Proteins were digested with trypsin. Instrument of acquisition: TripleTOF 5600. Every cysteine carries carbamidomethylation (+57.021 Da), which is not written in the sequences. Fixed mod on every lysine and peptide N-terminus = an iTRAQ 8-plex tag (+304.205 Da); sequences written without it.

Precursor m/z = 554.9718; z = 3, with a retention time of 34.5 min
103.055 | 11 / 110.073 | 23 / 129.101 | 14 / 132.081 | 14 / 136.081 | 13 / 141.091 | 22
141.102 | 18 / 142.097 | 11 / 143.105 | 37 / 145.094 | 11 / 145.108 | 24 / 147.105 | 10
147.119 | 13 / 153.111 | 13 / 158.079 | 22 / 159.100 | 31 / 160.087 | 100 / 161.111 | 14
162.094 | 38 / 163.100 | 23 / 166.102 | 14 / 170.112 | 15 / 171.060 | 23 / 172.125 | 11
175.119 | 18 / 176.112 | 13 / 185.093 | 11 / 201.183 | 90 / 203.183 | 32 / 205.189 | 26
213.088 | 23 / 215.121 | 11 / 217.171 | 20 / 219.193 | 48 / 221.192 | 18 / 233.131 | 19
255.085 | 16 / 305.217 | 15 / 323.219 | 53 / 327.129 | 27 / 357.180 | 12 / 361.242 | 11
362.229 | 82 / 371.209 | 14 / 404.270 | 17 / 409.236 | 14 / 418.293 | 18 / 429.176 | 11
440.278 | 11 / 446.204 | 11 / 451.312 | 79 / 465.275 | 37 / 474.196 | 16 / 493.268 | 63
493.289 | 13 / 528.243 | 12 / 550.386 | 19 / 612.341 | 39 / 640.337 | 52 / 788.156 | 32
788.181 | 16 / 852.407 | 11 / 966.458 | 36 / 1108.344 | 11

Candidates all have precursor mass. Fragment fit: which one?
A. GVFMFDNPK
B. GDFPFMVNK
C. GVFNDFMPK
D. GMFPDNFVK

Answer: D, GMFPDNFVK. In terms of matched b and y ions, the counts are 2 for A, 2 for B, 2 for C and 7 for D.

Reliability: 0.99
Fragment matches: b1 = 362.23; y1 = 451.31; a2 = 465.28; int(FPDN) = 474.20; b2 = 493.27; y2 = 550.39; a3 = 612.34; b3 = 640.34; b5 = 852.41; b6 = 966.46